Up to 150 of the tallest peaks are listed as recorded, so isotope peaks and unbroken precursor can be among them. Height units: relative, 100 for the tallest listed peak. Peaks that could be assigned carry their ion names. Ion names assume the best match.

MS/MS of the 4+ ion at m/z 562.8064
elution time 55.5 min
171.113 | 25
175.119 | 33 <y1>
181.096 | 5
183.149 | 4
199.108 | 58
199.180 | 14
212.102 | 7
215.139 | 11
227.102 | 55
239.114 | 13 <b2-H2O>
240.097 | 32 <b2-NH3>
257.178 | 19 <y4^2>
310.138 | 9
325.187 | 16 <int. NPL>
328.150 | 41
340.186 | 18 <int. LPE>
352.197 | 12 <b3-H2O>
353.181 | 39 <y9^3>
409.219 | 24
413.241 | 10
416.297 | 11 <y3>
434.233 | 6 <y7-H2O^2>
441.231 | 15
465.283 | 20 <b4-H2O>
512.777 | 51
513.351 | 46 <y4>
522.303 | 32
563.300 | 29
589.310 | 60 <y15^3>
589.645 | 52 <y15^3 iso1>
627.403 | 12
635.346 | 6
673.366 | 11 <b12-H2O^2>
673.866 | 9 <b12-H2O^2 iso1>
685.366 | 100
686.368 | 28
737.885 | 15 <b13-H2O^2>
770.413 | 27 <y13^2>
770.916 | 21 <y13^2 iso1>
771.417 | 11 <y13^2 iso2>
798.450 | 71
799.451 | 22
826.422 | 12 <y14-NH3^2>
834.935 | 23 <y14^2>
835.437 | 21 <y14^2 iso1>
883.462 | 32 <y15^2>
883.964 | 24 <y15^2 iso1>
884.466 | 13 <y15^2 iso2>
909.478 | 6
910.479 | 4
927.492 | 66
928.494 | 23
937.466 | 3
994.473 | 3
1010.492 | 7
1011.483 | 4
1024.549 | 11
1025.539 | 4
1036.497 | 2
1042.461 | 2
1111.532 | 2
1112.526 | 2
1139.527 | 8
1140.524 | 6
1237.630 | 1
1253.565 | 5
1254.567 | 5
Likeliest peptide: QQLLPELVRNGDEENPLKR
Confidence: 90%
Not ruled out: -
Modifications: none | Formula: C96H162N30O32 | Precursor mass error: -0.3 ppm | Share of listed intensity explained: 43% | Backbone bonds with an ion: 7 of 18 | Source protein: RNA-binding protein 5 (Rbm5, Q91YE7) | Residues: 596-614 | Species: Mus musculus | Observed mass: 2247.196 Da | Order not fixed by the main ion series: Q1-L4, L7-N10, G11-N15, L17-K18

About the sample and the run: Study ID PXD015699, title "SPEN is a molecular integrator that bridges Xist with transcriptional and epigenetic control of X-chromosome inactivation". The analysed material came from Mus musculus. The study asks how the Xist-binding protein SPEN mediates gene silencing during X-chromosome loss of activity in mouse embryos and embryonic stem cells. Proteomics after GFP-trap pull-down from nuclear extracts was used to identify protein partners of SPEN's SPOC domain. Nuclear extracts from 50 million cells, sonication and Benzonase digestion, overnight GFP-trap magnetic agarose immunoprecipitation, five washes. Digest: trypsin. Fragmentation: HCD; instrument: Q Exactive HF-X.